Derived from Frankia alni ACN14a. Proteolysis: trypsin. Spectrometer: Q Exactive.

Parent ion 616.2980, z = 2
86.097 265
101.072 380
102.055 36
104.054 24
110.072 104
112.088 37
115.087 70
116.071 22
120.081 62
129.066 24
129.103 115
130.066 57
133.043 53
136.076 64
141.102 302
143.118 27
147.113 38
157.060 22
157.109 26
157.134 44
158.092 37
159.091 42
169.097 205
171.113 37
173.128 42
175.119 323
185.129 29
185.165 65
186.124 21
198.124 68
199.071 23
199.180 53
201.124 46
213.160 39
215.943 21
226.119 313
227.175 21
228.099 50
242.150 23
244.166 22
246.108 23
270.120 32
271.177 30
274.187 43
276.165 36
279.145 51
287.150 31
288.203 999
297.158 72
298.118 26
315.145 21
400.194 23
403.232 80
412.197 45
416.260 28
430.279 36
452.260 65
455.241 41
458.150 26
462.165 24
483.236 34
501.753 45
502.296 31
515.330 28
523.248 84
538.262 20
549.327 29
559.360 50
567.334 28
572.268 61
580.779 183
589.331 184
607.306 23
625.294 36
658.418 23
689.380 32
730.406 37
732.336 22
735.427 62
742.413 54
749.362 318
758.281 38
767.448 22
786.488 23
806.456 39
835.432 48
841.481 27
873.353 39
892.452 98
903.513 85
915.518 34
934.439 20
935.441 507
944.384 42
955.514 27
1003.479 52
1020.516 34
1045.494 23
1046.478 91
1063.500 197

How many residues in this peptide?
Number of residues: 10.

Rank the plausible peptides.
  APQWC[+57.0215]SVDLR: 0.99

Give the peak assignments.
* 288.203 = y2
* 935.441 = y7
* 101.072 = immonium Q
* 175.119 = y1
* 749.362 = y6
* 226.119 = int PQ
* 141.102 = a2
* 86.097 = immonium L/I
* 169.097 = b2
* 1063.500 = y8
* 589.331 = y5
* 580.779 = y9^2
* 1046.478 = y8-NH3
* 523.248 = y8-H2O^2
* 403.232 = y3
* 297.158 = b3
* 198.124 = int PQ-CO
* 572.268 = y9-NH3^2
* 133.043 = immonium C(cam)
* 279.145 = b3-H2O
* 412.197 = int PQW
* 159.091 = immonium W
* 455.241 = a4
* 158.092 = y1-NH3
* 112.088 = immonium R-NH3
* 483.236 = b4
* 502.296 = y4
* 287.150 = int QW-CO
* 271.177 = y2-NH3
* 157.109 = y1-H2O
* 462.165 = int C[+57.0215]SVD
* 1045.494 = y8-H2O
* 732.336 = y6-NH3
* 315.145 = int QW

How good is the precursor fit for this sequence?
The theoretical value, m/z 616.2980, yields a relative error of -0.1 ppm.

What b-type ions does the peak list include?
b2, b3 and b4.

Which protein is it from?
2-isopropylmalate synthase (leuA, Q0RDJ1), residues 45 to 54.